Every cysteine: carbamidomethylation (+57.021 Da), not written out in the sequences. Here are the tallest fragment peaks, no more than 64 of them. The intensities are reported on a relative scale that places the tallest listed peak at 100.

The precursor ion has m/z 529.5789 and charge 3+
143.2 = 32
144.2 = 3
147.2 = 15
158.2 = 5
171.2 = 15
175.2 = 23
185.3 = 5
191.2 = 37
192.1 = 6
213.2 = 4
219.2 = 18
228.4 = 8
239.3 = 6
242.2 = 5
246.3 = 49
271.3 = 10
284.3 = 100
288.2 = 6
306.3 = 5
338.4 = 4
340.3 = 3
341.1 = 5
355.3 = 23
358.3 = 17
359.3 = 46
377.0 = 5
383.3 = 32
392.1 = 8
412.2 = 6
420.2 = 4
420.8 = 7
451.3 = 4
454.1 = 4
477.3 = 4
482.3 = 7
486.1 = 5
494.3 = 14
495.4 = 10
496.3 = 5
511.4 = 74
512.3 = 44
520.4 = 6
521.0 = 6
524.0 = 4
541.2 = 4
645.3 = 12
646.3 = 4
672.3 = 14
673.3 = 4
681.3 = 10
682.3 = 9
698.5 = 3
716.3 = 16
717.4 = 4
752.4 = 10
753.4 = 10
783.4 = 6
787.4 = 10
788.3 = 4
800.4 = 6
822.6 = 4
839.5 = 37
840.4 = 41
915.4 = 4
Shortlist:
  ERETEAAQMEHQK [0.90]
Chemical formula: C63H103N21O25S | Theoretical neutral mass: 1585.7155 Da | Error: -0.4 ppm | Backbone bonds with an ion: 7 of 12 | Protein: CDK5 regulatory subunit-associated protein 2 (CDK5RAP2, Q96SN8) | Taxon: Homo sapiens | Observed mass: 1585.715 Da | Stretches of unproven order: E1-E5, H11-Q12
Fragment ions: 147.2: y1; 412.2: y3; 271.3: y4^2; 672.3: y5; 800.4: y6; 645.3: b5; 716.3: b6; 787.4: b7; 915.4: b8; 646.3: b5 13C; 673.3: y5 13C; 717.4: b6 13C; 788.3: b7 13C

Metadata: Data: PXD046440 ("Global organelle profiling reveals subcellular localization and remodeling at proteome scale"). The study's record names Homo sapiens and Human coronavirus OC43. Conditions of this sample: strain: HEK293; material: cells. The proteins had been digested by trypsin. Fragmentation was carried out by HCD, with Orbitrap Fusion Lumos as the instrument. Fragments were measured at unit resolution, so match them within 0.5 m/z.